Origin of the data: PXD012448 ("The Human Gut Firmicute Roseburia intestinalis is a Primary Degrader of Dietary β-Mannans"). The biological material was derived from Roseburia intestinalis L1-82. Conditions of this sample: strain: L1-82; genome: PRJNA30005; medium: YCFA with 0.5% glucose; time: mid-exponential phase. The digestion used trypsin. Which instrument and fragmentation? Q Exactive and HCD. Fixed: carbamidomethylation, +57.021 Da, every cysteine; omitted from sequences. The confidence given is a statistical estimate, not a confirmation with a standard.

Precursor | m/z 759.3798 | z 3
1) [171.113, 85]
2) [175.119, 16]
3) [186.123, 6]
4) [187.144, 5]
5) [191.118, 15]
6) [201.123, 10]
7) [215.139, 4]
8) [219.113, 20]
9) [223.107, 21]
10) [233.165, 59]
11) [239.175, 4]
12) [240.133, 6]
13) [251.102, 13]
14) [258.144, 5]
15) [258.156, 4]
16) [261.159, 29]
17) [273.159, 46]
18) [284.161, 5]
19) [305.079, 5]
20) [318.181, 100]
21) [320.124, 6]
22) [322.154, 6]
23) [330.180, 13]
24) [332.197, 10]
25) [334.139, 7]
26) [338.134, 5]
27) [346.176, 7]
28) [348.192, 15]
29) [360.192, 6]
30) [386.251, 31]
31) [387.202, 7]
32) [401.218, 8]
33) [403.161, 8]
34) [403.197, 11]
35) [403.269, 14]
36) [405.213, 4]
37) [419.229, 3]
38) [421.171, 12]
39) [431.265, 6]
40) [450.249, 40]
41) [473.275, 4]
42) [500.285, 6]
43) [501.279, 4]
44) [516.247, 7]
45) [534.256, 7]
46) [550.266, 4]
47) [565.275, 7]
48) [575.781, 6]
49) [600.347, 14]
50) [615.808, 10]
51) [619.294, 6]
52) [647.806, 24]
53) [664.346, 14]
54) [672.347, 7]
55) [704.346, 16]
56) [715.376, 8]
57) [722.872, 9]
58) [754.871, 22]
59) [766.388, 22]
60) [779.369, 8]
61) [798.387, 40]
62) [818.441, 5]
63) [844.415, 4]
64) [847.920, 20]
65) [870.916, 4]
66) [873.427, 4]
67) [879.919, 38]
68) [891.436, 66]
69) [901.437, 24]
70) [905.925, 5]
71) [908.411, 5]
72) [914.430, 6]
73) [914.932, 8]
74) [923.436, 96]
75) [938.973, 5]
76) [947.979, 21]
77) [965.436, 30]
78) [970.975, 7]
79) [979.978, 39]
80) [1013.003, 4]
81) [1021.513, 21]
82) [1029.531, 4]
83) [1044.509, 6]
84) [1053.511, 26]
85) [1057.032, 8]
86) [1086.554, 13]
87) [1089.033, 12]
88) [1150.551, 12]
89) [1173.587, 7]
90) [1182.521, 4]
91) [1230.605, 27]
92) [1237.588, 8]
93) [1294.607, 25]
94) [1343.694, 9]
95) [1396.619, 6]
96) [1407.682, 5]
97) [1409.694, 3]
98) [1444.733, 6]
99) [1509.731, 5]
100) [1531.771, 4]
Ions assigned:
b2: 171.11
y1: 175.12
int GK: 186.12
int TL-CO: 187.14
int AF-CO: 191.12
int LS: 201.12
int TL: 215.14
int AF: 219.11
int SY-CO: 223.11
int FL-CO: 233.17
int LGS-H2O: 240.13
int SY: 251.10
int LGS: 258.14
y2-CH4SO: 258.16
int FL: 261.16
b3: 318.18
int SYS-H2O: 320.12
y2: 322.15
int FLS-H2O: 330.18
int AFL: 332.20
int SYS: 338.13
int FLS: 348.19
y3-CH4SO: 386.25
a4: 403.27
int AFLS: 419.23
b4: 431.27
y3: 450.25
b5-H2O: 500.29
y4-CH4SO: 501.28
y4: 565.28
y10²⁺: 575.78
y5-CH4SO: 600.35
y12-CH4SO²⁺: 615.81
y11²⁺: 619.29
y12²⁺: 647.81
y5: 664.35
y13-CH4SO²⁺: 672.35
y13²⁺: 704.35
y6-CH4SO: 715.38
y14-CH4SO²⁺: 722.87
y14²⁺: 754.87
y15-CH4SO²⁺: 766.39
y6: 779.37
y15²⁺: 798.39
y7-CH4SO: 844.42
b17-NH3²⁺: 847.92
y16-H2O²⁺: 870.92
y16²⁺: 879.92
y17-CH4SO²⁺: 891.44
y8-CH4SO: 901.44
y7: 908.41
y17-H2O²⁺: 914.43
y17-H2O²⁺ isotope: 914.93
y17²⁺: 923.44
y18-CH4SO²⁺: 947.98
y8: 965.44
y18-H2O²⁺: 970.98
y18²⁺: 979.98
y19-CH4SO²⁺: 1021.51
y9-CH4SO: 1029.53
y19-H2O²⁺: 1044.51
y19²⁺: 1053.51
y20-CH4SO²⁺: 1057.03
y10-CH4SO: 1086.55
y20²⁺: 1089.03
y10: 1150.55
y11-CH4SO: 1173.59
y12-CH4SO: 1230.61
y11: 1237.59
y12: 1294.61
y13-CH4SO: 1343.69
y13: 1407.68
y14-CH4SO: 1444.73
y15-CH4SO: 1531.77
Leading candidate: VAFLSYSTLGSGKGEDVDKM[Oxidation]R
ID confidence: almost certain
Close rivals: nothing close
PTMs: oxidation on M20 | Calculated mass: 2275.1154 Da | Precursor error: +0.9 ppm | Cleavages seen: 19 of 20 | Protein match: Phosphate acetyltransferase (pta, C7GFE6) | Position in protein: 222-242 | Species: Roseburia intestinalis | Measured neutral mass: 2275.118 Da | Order not shown by the fragments: G12-K13